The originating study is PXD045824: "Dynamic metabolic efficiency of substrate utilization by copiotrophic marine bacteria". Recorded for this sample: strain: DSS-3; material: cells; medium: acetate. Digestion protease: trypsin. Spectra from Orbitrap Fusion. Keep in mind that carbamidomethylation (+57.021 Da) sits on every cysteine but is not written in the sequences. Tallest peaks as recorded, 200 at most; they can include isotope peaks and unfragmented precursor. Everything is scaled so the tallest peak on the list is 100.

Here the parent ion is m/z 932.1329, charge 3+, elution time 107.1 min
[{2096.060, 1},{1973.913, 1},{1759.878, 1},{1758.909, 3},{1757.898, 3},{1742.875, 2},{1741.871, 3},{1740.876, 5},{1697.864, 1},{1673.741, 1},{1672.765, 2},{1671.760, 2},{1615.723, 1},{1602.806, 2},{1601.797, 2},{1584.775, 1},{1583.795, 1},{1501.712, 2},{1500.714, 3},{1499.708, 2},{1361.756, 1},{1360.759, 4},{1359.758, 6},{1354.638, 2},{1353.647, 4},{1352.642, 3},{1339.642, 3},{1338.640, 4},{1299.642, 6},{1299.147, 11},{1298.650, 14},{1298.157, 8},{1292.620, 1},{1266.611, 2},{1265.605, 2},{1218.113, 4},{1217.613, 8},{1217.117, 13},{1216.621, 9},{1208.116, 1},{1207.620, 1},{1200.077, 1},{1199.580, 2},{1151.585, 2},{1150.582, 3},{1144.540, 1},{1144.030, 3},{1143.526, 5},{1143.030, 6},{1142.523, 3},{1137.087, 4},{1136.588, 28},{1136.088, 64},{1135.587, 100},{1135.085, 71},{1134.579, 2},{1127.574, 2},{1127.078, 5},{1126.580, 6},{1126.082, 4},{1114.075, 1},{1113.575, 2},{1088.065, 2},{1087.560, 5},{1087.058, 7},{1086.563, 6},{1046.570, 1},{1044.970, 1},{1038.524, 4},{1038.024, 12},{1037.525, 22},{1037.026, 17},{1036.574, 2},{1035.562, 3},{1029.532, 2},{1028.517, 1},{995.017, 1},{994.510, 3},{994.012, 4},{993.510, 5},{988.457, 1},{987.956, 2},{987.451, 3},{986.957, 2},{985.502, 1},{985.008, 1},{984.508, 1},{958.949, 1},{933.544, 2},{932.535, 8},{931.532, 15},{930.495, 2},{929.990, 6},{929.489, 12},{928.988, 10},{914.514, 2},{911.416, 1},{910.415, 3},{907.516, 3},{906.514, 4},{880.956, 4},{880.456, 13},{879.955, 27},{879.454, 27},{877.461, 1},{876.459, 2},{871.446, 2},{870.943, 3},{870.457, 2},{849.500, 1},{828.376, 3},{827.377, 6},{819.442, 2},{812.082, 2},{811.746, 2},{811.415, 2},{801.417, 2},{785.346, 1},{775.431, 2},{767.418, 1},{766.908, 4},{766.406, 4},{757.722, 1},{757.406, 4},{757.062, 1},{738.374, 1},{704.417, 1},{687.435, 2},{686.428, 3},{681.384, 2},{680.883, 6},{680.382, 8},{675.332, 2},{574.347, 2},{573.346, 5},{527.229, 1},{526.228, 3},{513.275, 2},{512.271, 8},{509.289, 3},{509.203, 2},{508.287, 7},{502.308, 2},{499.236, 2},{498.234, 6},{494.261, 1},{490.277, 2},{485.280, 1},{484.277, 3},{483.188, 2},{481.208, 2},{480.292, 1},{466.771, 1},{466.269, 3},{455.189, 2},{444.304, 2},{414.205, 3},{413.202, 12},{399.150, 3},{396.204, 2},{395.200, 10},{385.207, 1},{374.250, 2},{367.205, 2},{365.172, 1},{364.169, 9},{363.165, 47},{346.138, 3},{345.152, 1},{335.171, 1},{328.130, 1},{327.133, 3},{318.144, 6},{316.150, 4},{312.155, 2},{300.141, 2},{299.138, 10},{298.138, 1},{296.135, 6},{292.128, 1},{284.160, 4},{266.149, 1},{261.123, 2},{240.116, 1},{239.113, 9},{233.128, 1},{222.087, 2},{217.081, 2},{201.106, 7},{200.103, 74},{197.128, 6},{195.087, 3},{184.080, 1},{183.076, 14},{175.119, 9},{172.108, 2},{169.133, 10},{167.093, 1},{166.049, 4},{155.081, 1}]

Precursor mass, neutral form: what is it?
M = (m/z − 1.00728) × 3 = 2793.377 Da.

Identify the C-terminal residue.
Arginine, i.e. R.

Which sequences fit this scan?
#1 AQYYPVSEVPEGDTVLDISGTELRR: 0.99

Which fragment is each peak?
169.133  int. PV-CO
172.108  a2
175.119  y1
183.076  b2-NH3
184.080  b2-NH3 isotope
197.128  int. PV
200.103  b2
201.106  b2 isotope
217.081  int. SE
233.128  int. YP-CO
261.123  int. YP
266.149  int. PVS-H2O
284.160  int. PVS
292.128  int. QY
298.138  int. VSE-H2O
299.138  int. YY-CO
300.141  int. YY-CO isotope
316.150  int. VSE
327.133  int. YY
335.171  a3
345.152  b3-H2O
346.138  b3-NH3
363.165  b3
364.169  b3 isotope
365.172  b3 2nd isotope
399.150  int. PEGD
413.202  int. PVSE
414.205  int. PVSE isotope
444.304  y3
455.189  int. QYY
466.269  y8^2+
466.771  y8^2+ isotope
498.234  a4
499.236  a4 isotope
509.203  b4-NH3
512.271  int. PVSEV
513.275  int. PVSEV isotope
526.228  b4
527.229  b4 isotope
573.346  y4
574.347  y4 isotope
680.382  y12^2+
680.883  y12^2+ isotope
681.384  y12^2+ 2nd isotope
757.406  y14-H2O^2+
766.406  y14^2+
766.908  y14^2+ isotope
801.417  y7-NH3
811.415  y22^3+
811.746  y22^3+ isotope
812.082  y22^3+ 2nd isotope
870.943  y16-NH3^2+
871.446  y16-NH3^2+ isotope
879.454  y16^2+
879.955  y16^2+ isotope
880.456  y16^2+ 2nd isotope
880.956  y16^2+ 3rd isotope
928.988  y17^2+
929.489  y17^2+ isotope
929.990  y17^2+ 2nd isotope
930.495  y17^2+ 3rd isotope
984.508  y18-H2O^2+
985.008  y18-H2O^2+ isotope
985.502  y18-H2O^2+ 2nd isotope
993.510  y18^2+
994.012  y18^2+ isotope
994.510  y18^2+ 2nd isotope
995.017  y18^2+ 3rd isotope
1028.517  y19-NH3^2+
1029.532  y9-NH3
1037.026  y19^2+
1037.525  y19^2+ isotope
1038.024  y19^2+ 2nd isotope
1038.524  y19^2+ 3rd isotope
1086.563  y20^2+
1087.058  y20^2+ isotope
1087.560  y20^2+ 2nd isotope
1088.065  y20^2+ 3rd isotope
1126.082  y21-H2O^2+
1126.580  y21-NH3^2+
1127.078  y21-NH3^2+ isotope
1127.574  y21-NH3^2+ 2nd isotope
1135.085  y21^2+
1135.587  y21^2+ isotope
1136.088  y21^2+ 2nd isotope
1136.588  y21^2+ 3rd isotope
1207.620  y22-H2O^2+
1208.116  y22-H2O^2+ isotope
1216.621  y22^2+
1217.117  y22^2+ isotope
1217.613  y22^2+ 2nd isotope
1218.113  y22^2+ 3rd isotope
1298.157  y23^2+
1298.650  y23^2+ isotope
1299.147  y23^2+ 2nd isotope
1299.642  y23^2+ 3rd isotope
1359.758  y12
1360.759  y12 isotope
1361.756  y12 2nd isotope
1740.876  y16-NH3
1741.871  y16-NH3 isotope
1742.875  y16-NH3 2nd isotope
1757.898  y16
1758.909  y16 isotope
Probable co-eluting peptide: THGVLPVDGPFGDFSDDEGYIAQAKR/3 at m/z 931.11, with b2 239.113, b3 296.135, y3 374.250, b4 395.200, y4 502.308, b5 508.287, y6 686.428, b9 876.459, y8 906.514, y9 1035.562, y10 1150.582, y11 1265.605, b13 1292.620, y12 1352.642, y13 1499.708, y15 1671.760